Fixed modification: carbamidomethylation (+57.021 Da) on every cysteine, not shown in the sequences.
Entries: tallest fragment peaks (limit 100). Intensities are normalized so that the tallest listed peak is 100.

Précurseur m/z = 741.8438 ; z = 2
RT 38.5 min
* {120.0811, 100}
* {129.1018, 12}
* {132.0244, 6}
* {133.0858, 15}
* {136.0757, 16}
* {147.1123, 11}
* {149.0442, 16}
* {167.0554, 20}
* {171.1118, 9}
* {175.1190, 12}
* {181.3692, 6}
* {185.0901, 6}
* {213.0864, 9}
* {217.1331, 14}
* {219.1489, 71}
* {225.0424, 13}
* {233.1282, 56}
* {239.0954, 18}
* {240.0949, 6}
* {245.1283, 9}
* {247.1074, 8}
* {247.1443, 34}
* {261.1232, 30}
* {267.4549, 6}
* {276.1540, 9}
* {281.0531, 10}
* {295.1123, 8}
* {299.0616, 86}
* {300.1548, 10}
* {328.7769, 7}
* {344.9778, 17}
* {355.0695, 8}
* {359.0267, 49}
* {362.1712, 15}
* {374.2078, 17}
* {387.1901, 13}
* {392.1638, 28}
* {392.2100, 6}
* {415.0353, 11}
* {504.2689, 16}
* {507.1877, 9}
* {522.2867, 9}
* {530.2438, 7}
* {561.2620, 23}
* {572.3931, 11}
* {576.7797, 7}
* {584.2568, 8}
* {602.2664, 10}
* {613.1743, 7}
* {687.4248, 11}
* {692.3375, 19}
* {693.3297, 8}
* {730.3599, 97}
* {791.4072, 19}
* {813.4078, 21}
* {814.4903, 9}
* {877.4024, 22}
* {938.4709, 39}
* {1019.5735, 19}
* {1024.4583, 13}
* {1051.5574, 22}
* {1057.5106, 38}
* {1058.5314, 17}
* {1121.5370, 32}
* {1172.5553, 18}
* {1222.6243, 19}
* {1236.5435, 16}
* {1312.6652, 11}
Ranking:
1) FVDPFM(ox)PEVEEK (99%)
Formula: C68H99N13O22S; Error: -1.2 ppm; Cleavages seen: 8 of 11; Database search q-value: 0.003; Neutral mass: 1481.673 Da; Order not fixed by the main ion series: F1-V2, P7-E8, V9-E10
Assigned peaks: imm F 120.0811, y1-H2O 129.1018, y1 147.1123, a2 219.1489, b2 247.1443, y2 276.1540, b3 362.1712, y3-H2O 387.1901, internal PFM(ox) 392.1638, y4 504.2689, internal DPFM(ox) 507.1877, y9++ 561.2620, internal PEVEE 584.2568, y6 730.3599, y7 877.4024, y8 1024.4583, y10 1236.5435

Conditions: The peptides come from proteins digested with trypsin. These are HCD spectra acquired on Q Exactive HF.